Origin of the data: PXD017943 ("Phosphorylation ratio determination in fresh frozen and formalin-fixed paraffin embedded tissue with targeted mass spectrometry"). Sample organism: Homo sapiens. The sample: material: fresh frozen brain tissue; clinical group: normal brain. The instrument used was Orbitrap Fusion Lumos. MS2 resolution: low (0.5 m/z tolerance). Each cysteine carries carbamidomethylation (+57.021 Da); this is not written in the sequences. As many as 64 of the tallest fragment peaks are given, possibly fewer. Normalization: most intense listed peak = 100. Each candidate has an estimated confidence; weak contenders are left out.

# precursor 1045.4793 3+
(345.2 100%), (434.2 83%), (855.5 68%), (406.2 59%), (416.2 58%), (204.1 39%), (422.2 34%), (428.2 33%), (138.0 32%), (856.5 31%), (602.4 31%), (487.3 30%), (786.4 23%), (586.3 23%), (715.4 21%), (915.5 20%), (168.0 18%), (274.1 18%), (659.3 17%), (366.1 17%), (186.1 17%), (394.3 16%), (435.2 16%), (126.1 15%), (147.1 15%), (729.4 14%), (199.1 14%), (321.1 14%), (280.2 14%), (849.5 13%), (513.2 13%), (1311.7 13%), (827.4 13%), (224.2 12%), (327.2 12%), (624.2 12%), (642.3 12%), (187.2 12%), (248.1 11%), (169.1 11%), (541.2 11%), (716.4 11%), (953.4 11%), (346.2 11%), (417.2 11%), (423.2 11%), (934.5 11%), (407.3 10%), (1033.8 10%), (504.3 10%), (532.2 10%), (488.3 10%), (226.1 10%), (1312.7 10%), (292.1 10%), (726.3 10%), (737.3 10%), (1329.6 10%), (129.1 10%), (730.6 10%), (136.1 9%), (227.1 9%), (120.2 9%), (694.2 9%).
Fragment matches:
147.1 → y1
248.1 → y2
345.2 → y3
416.2 → y4
487.3 → y5
586.3 → y6
715.4 → y7
786.4 → y8
915.5 → y9
532.2 → b5
953.4 → b10
129.1 → y1-H2O
327.2 → y3-H2O
1329.6 → y13-H3PO4
224.2 → b3-H3PO4
321.1 → b4-H3PO4
434.2 → b5-H3PO4
602.4 → b7-H3PO4
659.3 → b8-H3PO4
855.5 → b10-H3PO4
504.3 → a5
417.2 → y4 M+1
435.2 → b5-H3PO4 M+1
488.3 → y5 M+1
716.4 → y7 M+1
856.5 → b10-H3PO4 M+1
Proposed peptide: GS[+79.9663]PPLPAGPVPSQDITLSS[+79.9663]EEEAEVAAPTK (40%) or GS[+79.9663]PPLPAGPVPSQDITLS[+79.9663]SEEEAEVAAPTK (35%) or GS[+79.9663]PPLPAGPVPSQDIT[+79.9663]LSSEEEAEVAAPTK (10%) or GS[+79.9663]PPLPAGPVPS[+79.9663]QDITLSSEEEAEVAAPTK (10%)
These differ only in where the modification sits.